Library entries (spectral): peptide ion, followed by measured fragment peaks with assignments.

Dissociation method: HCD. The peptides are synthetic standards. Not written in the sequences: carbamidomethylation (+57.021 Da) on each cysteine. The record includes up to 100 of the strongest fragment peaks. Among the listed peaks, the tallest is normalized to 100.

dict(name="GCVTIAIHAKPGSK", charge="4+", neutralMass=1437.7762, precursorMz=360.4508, Mz=np.array([101.071, 110.071, 120.081, 128.107, 129.102, 130.086, 133.043, 136.076, 138.091, 143.118, 147.113, 156.011, 157.097, 157.133, 159.113, 166.061, 169.134, 173.128, 175.119, 183.149, 184.006, 185.128, 187.108, 187.144, 190.064, 197.129, 201.033, 201.122, 202.082, 209.103, 211.144, 215.085, 215.139, 218.059, 226.118, 232.111, 234.145, 235.119, 242.143, 251.151, 260.105, 286.176, 298.169, 322.184, 322.513, 329.170, 337.197, 337.681, 341.694, 343.140, 344.127, 346.195, 351.692, 353.703, 354.200, 362.708, 368.690, 375.228, 377.696, 388.219, 390.722, 393.225, 398.222, 410.240, 419.251, 434.238, 437.254, 437.746, 445.761, 446.747, 447.256, 449.235, 454.769, 482.762, 497.787, 502.306, 511.311, 516.315, 520.272, 521.314, 535.298, 552.828, 561.834, 566.828, 569.336, 585.299, 587.351, 596.311, 608.283, 647.314, 657.333, 698.380, 706.401, 724.411, 754.382, 795.438, 837.490, 908.540, 909.527, 1100.793]), int=np.array([16, 20, 6, 10, 21, 6, 3, 4, 3, 7, 14, 3, 4, 17, 12, 3, 3, 25, 7, 27, 5, 12, 9, 66, 15, 3, 24, 15, 4, 8, 13, 5, 18, 46, 8, 13, 4, 5, 3, 5, 3, 18, 14, 19, 9, 14, 8, 4, 5, 3, 3, 6, 5, 12, 5, 91, 6, 3, 55, 32, 5, 7, 13, 4, 34, 6, 4, 4, 8, 23, 12, 4, 100, 13, 4, 6, 59, 13, 11, 4, 5, 8, 61, 4, 4, 7, 37, 4, 4, 5, 6, 6, 3, 38, 35, 16, 5, 12, 5, 3]), assignment=["", "imm. H", "", "", "y1-H2O+", "y1-NH3+", "imm. C(cam)", "", "", "", "y1+", "", "", "IA-CO internal", "", "", "", "VT-CO internal", "", "", "", "IA internal", "", "TI-CO internal", "a2+", "TI-H2O internal", "", "VT internal", "", "HA internal", "", "", "TI internal", "b2+", "", "CV-CO internal", "y2+", "", "y7+++", "IH internal", "CV internal", "TIA internal", "", "", "", "", "HAK internal", "", "", "", "", "y13++++", "", "y7-H2O++", "", "y7++", "", "", "", "y4+", "", "AIHA internal", "", "", "y8++", "", "", "", "y9-H2O++", "", "", "", "y9++", "", "", "y10-H2O++", "y10++", "y5+", "", "", "", "y11-H2O++", "y11++", "", "y6-H2O+", "", "y6+", "", "", "", "", "", "y7-H2O+", "y7+", "", "", "y8+", "", "", ""])
Match probability: 0.99

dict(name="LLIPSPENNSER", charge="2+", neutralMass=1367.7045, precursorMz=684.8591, Mz=np.array([157.097, 175.119, 185.092, 199.180, 211.144, 227.105, 227.175, 295.238, 298.176, 340.259, 411.187, 411.260, 423.191, 457.700, 466.706, 505.239, 506.230, 506.719, 515.233, 524.345, 571.776, 619.278, 670.310, 748.320, 828.342, 845.374, 855.349, 932.406, 942.378, 1011.463, 1012.438, 1029.459, 1142.545, 1143.529]), int=np.array([6, 4, 12, 26, 2, 2, 64, 2, 3, 6, 2, 1, 29, 1, 3, 2, 3, 2, 87, 1, 12, 8, 1, 4, 2, 52, 2, 12, 2, 3, 4, 100, 5, 2]), assignment=["PS-CO internal", "y1+", "PS internal", "a2+", "IP internal", "", "b2+", "", "IPS internal", "b3+", "PSPE internal", "LIPS internal", "y7++", "y8-H2O++", "y8++", "y4+", "y9-H2O++", "y9-NH3++", "y9++", "b5+", "y10++", "y5+", "", "y6+", "y7-NH3+", "y7+", "", "y8+", "", "", "y9-NH3+", "y9+", "y10+", ""])
Match probability: 0.99

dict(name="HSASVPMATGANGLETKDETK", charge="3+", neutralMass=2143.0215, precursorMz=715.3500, Mz=np.array([101.071, 102.054, 107.675, 110.071, 112.445, 115.087, 120.081, 123.273, 127.086, 129.102, 130.086, 133.042, 135.198, 136.076, 140.071, 143.118, 147.112, 155.082, 156.077, 159.078, 167.082, 169.097, 171.112, 173.091, 175.118, 185.092, 187.070, 189.005, 193.115, 199.106, 201.123, 203.265, 225.099, 226.118, 229.101, 231.098, 240.134, 248.159, 252.899, 254.160, 258.145, 280.164, 290.148, 317.672, 365.160, 381.187, 385.171, 387.505, 438.198, 456.211, 460.220, 464.227, 471.288, 482.239, 497.281, 575.302, 585.253, 620.325, 634.341, 673.360, 697.355, 701.914, 710.329, 718.826, 721.378, 722.879, 726.349, 748.334, 765.385, 767.807, 788.849, 791.400, 806.902, 826.912, 828.358, 850.422, 870.184, 944.428, 945.474, 947.108, 961.086, 1002.498, 1011.920, 1020.507, 1042.542, 1105.880, 1116.552, 1384.841, 1615.598, 1702.447, 1922.119, 1946.770]), int=np.array([13, 11, 4, 94, 5, 5, 36, 5, 10, 90, 16, 5, 5, 16, 7, 39, 25, 15, 23, 8, 12, 20, 12, 6, 45, 15, 11, 7, 9, 15, 12, 5, 15, 18, 13, 13, 13, 15, 9, 16, 15, 11, 12, 16, 13, 16, 13, 11, 27, 17, 11, 41, 10, 47, 27, 10, 11, 14, 100, 13, 10, 11, 13, 10, 14, 16, 11, 12, 12, 10, 10, 11, 10, 16, 10, 15, 11, 10, 10, 11, 11, 11, 11, 11, 12, 11, 12, 10, 11, 11, 12, 10]), assignment=["", "imm. E", "", "imm. H", "", "", "", "", "", "y1-H2O+", "y1-NH3+", "", "", "", "", "", "y1+", "", "", "", "", "", "", "", "", "", "", "", "", "", "", "", "b2+", "", "", "", "ASV-H2O internal", "y2+", "", "", "ASV internal", "", "b6++", "", "b4-H2O+", "", "", "", "", "", "", "b5-H2O+", "", "b5+", "", "", "", "y5+", "", "", "", "", "b7+", "", "y6+", "", "", "", "", "", "", "", "", "b17++", "", "y7+", "", "", "y8-H2O+", "", "", "y9-H2O+", "", "y9+", "", "", "y10-H2O+", "", "", "", "", ""])
Match probability: 0.99

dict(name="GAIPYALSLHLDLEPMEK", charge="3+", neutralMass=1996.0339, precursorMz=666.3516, Mz=np.array([103.169, 104.345, 110.071, 112.845, 120.081, 129.102, 130.085, 134.178, 143.974, 147.113, 163.520, 169.660, 188.454, 219.116, 229.468, 233.128, 244.093, 254.810, 261.122, 270.044, 276.155, 306.140, 332.161, 359.890, 391.712, 423.882, 445.244, 486.620, 491.556, 504.249, 556.275, 567.392, 582.337, 582.675, 585.973, 682.444, 708.954, 712.888, 748.394, 777.402, 812.437, 829.930, 861.406, 867.035, 878.451, 881.090, 884.506, 922.382, 974.484, 975.513, 1110.529, 1111.554, 1144.115, 1252.650, 1459.779, 1497.560, 1581.694, 1654.514, 1861.487]), int=np.array([9, 9, 54, 13, 13, 28, 25, 13, 14, 62, 22, 15, 25, 26, 26, 84, 45, 29, 36, 26, 29, 33, 28, 32, 27, 23, 28, 29, 27, 80, 29, 24, 36, 45, 100, 26, 29, 27, 83, 29, 29, 42, 53, 26, 86, 27, 94, 26, 69, 31, 25, 41, 27, 28, 32, 25, 28, 25, 27]), assignment=["", "", "imm. H", "", "", "y1-H2O+", "y1-NH3+", "", "", "y1+", "", "", "", "", "", "", "", "", "", "", "y2+", "", "PYA internal", "", "", "", "AIPY internal", "", "", "y4+", "y9++", "", "", "", "y15+++", "", "", "y12++", "y13++", "", "", "y14++", "y7+", "", "y15++", "", "", "", "y8+", "", "", "y9+", "", "", "", "", "", "", ""])
Match probability: 0.99